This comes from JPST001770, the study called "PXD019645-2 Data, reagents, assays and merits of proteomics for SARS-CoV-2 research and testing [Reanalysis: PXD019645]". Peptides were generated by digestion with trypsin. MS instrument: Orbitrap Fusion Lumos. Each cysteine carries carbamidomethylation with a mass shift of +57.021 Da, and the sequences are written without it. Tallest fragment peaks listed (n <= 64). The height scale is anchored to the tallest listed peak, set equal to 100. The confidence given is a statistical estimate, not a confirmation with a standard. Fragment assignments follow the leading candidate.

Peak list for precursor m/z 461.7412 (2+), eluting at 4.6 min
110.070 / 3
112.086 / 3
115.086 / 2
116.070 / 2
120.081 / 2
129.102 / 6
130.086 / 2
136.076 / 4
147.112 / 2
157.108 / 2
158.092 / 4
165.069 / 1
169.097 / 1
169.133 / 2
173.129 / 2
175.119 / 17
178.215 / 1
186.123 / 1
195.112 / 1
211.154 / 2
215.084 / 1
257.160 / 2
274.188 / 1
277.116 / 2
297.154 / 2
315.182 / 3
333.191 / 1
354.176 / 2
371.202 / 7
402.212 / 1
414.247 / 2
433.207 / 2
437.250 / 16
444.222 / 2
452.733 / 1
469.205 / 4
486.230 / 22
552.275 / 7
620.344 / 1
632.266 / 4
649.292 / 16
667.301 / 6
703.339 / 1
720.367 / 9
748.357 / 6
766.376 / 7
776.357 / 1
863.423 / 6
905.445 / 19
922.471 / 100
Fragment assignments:
y1 +R 175.119
y2 +V 274.188
y3 +Y 437.250
y4 +D 552.275
y5 +D 667.301
y6 +V 766.376
b3 +RVD 371.202
b4 +D 486.230
b5 +Y 649.292
b6 +V 748.357
y1-H2O 157.108
y1-NH3 158.092
y2-NH3 257.160
b3-NH3 354.176
b4-NH3 469.205
b5-NH3 632.266
a6 720.367
precursor-H2O(2+) 452.733
precursor 922.471
imm. R-NH3 112.086
imm. Y 136.076
Interpretation: RVDDYVR
ID confidence: 0.99
PTMs: none
Precursor mass error: +1.1 ppm
Explained intensity: 76%
Neutral mass: 921.468 Da